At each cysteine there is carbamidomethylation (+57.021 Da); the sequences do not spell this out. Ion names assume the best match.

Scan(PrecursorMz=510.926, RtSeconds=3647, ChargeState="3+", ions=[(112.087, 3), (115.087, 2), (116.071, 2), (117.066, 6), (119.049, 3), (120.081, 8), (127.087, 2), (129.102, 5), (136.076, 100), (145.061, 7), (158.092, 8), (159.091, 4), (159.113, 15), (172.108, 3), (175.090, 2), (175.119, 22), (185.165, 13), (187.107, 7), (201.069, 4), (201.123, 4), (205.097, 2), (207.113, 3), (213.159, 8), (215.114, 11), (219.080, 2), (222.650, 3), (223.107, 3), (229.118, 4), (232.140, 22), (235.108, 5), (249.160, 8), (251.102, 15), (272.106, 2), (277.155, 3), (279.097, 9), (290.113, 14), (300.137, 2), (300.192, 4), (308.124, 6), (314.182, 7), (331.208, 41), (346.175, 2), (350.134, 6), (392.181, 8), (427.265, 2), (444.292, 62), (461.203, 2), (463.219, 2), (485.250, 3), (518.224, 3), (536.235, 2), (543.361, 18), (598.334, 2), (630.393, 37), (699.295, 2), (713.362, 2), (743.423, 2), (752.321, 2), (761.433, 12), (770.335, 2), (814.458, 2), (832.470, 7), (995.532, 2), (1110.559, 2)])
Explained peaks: 136.076 [imm(Y)], 444.292 [y4], 331.208 [y3], 630.393 [y6], 175.119 [y1], 232.140 [y2], 543.361 [y5], 159.113 [internal-SV-CO], 251.102 [internal-SY], 290.113 [b3-H2O], 185.165 [internal-VI-CO], 761.433 [y7], 215.114 [y2-NH3], 279.097 [internal-DY], 392.181 [internal-YLD], 249.160 [internal-YL-CO], 158.092 [y1-NH3], 213.159 [internal-VI], 187.107 [internal-SV], 145.061 [b2], 314.182 [y3-NH3], 832.470 [y8], 350.134 [internal-DYA], 117.066 [a2], 308.124 [b3], 235.108 [internal-YA], 300.192 [internal-SVI], 201.069 [internal-MS-H2O], 201.123 [internal-LD-CO], 229.118 [internal-LD], 112.087 [imm(R-NH3)], 222.650 [y4++], 277.155 [internal-YL], 207.113 [internal-YA-CO], 223.107 [internal-SY-CO], 518.224 [b5-H2O], 770.335 [b7], 743.423 [y7-H2O], 463.219 [internal-LDYA], 427.265 [y4-NH3], 219.080 [internal-MS], 536.235 [b5], 752.321 [b7-H2O], 814.458 [y8-H2O], 995.532 [y9], 1110.559 [y10], 699.295 [b6]
Best hit: GSYLDYAMSVIVGR 0.99
Chemical formula: C68H107N17O21S
Backbone bonds with an ion: 12 of 13
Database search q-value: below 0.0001
Organism: Aliivibrio salmonicida
Precursor neutral mass: 1529.756 Da
Stretches of unproven order: G1-S2

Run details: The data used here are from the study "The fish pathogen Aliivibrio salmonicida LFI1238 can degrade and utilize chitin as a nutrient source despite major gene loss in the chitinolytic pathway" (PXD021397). The sample was sourced from Aliivibrio salmonicida LFI1238. Conditions of this sample: strain: LFI1238; medium: minimal medium with 1% beta-chitin as sole carbon source; time: mid-exponential phase. Digestion was done with trypsin. MS2 spectra: HCD, acquired on Q Exactive.